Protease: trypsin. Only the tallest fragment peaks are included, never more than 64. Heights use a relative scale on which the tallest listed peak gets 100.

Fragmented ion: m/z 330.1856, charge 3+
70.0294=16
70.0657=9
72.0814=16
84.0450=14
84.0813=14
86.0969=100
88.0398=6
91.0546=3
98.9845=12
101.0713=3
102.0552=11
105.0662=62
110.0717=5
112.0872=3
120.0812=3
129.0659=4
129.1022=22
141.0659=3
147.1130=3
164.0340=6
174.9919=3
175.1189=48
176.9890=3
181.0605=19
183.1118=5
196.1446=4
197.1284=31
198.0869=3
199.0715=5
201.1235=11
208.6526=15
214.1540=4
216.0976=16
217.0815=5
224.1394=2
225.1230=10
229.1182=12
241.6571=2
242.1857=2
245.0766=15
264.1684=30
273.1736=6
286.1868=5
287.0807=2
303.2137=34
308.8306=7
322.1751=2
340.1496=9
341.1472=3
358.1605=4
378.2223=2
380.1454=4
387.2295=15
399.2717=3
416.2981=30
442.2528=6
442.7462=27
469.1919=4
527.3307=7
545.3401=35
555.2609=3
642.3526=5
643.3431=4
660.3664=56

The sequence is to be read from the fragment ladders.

Precursor record: m/z 330.1856 | charge 3+ | neutral mass 987.535 Da.

The y series goes from the C-terminus, and its starting value is water plus a proton (19.018):
y1 175.1189: +156.1011 = R
y2 303.2137: +128.0948 = K
y3 416.2981: +113.0844 = L/I
y4 545.3401: +129.0420 = E
y5 660.3664: +115.0263 = D
Last y -> MH+ (whole peptide): 328.18 = an unresolved gap

Result: <328.18>DELKR, incomplete where a mass is shown. L = Leu or Ile.

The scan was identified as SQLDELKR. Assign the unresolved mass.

- SQL: calculated 328.175, observed 328.18
The peptide's calculated mass is 987.535 Da.

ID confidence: 99%
Peaks accounted for: 84.0450 imm(E-H2O) | 84.0813 imm(K-NH3) | 86.0969 imm(L/I) | 88.0398 imm(D) | 101.0713 imm(Q) | 102.0552 imm(E) | 112.0872 imm(R-NH3) | 175.1189 y1 | 198.0869 b2-H2O | 199.0715 b2-NH3 | 201.1235 internal-LD-CO | 208.6526 y3++ | 216.0976 b2 | 217.0815 internal-DE-CO | 229.1182 internal-LD | 242.1857 internal-LK | 245.0766 internal-DE | 264.1684 y4-H2O++ | 273.1736 y4++ | 286.1868 y2-NH3 | 303.2137 y2 | 322.1751 y5-NH3++ | 340.1496 internal-LDE-H2O | 358.1605 internal-LDE | 378.2223 y6-H2O++ | 387.2295 y6++ | 399.2717 y3-NH3 | 416.2981 y3 | 442.2528 y7-H2O++ | 442.7462 y7-NH3++ | 527.3307 y4-H2O | 545.3401 y4 | 642.3526 y5-H2O | 643.3431 y5-NH3 | 660.3664 y5